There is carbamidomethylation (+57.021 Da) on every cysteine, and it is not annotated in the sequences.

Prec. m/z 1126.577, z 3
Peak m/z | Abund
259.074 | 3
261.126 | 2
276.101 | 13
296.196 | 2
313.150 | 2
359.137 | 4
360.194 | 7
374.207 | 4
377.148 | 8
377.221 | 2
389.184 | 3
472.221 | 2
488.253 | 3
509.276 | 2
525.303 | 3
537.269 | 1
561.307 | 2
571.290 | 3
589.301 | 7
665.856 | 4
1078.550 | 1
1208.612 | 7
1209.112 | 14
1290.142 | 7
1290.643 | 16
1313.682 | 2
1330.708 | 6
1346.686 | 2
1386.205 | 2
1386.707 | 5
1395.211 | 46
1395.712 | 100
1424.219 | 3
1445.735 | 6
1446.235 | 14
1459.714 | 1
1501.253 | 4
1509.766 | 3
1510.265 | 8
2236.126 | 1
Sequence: VLM(+15.99)QTPIYYPFYSSILDNERELVTNSLR
Confidence: high
Modifications: oxidation on M3
Elemental formula: C153H237N37O47S
Monoisotopic mass: 3376.7013 Da
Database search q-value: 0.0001
From protein: cysteine-S-conjugate beta-lyase (Cthe_2800, A3DJ70)
Location: 114-141
Order not shown by the fragments: V1-M3, Y9-P10, F11-L16, N18-R28
Fragment matches: 296.196: b3-CH4SO, 359.137: internal M(+15.99)QT-H2O, 360.194: b3, 374.207: internal PIY, 377.148: internal M(+15.99)QT, 389.184: internal LM(+15.99)Q, 488.253: b4, 525.303: b5-CH4SO, 537.269: internal PIYY, 561.307: a5, 571.290: b5-H2O, 589.301: b5, 665.856: y11(2+), 1078.550: y18(2+), 1208.612: y20(2+), 1209.112: y20(2+)+i, 1290.142: y21(2+), 1290.643: y21(2+)+i, 1313.682: y11-NH3, 1330.708: y11, 1346.686: y22(2+), 1386.707: y23-NH3(2+), 1395.211: y23(2+), 1395.712: y23(2+)+i, 1445.735: y12, 1501.253: y25-NH3(2+), 1509.766: y25(2+), 1510.265: y25(2+)+i, 2236.126: y19-NH3

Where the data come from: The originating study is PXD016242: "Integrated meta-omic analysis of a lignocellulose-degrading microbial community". Sample details: organism: SEM1b microbial consortium (Ruminiclostridium thermocellum, Coprothermobacter proteolyticus, Methanothermobacter thermautotrophicus and others); material: cells from culture; medium: spruce cellulose medium; time: 13 h. Digestion protease: trypsin. Mass spectrometer Q Exactive, fragmentation HCD.